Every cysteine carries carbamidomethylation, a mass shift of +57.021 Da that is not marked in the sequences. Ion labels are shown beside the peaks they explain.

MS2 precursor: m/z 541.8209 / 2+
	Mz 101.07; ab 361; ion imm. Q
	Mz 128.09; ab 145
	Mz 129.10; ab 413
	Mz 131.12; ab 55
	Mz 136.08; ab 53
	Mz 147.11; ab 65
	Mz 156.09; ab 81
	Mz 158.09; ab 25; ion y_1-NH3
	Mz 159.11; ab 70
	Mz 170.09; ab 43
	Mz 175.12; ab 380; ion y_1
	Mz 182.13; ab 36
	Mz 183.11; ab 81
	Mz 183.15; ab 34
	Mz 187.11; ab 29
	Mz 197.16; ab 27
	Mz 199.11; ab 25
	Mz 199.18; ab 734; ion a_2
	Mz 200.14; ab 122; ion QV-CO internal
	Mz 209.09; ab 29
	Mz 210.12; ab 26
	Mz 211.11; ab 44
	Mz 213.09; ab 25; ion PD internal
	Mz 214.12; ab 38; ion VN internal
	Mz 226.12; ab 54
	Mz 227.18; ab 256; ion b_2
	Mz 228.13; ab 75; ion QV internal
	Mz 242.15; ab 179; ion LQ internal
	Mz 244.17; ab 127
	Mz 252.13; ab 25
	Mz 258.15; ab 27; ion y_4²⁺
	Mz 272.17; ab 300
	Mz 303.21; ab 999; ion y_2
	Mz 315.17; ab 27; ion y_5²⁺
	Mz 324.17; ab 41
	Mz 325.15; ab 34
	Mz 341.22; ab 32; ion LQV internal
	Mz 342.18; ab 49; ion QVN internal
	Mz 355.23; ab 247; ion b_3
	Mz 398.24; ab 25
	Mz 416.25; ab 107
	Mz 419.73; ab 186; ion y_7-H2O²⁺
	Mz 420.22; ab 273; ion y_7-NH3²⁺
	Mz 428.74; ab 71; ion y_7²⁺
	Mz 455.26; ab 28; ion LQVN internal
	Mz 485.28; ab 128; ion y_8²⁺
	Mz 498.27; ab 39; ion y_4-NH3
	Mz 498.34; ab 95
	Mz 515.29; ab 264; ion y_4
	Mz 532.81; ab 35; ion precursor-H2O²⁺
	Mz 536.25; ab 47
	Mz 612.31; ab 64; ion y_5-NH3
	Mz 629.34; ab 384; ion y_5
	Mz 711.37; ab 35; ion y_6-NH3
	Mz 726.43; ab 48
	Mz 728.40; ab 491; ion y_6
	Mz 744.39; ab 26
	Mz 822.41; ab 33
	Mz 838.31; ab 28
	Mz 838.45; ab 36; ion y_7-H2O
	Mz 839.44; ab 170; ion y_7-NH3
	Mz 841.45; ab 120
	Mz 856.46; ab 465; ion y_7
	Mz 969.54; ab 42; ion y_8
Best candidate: LLQVNPDKR (confidence 99%)
Elemental formula: C47H83N15O14; Calculated mass: 1081.6244 Da; Explained intensity: 73%; Bonds covered: 7 of 8; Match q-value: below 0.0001; Taxon: Chlamydomonas reinhardtii; Order taken from the database: P6-D7

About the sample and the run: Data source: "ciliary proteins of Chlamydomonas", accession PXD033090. This sample is of Chlamydomonas reinhardtii origin. Experimental condition: strain: 21gr (CC-1690, mt+); genotype: wild type; material: cilia. Peptides were generated by digestion with trypsin. The mass spectrometer used was Q Exactive HF, with HCD as the fragmentation method.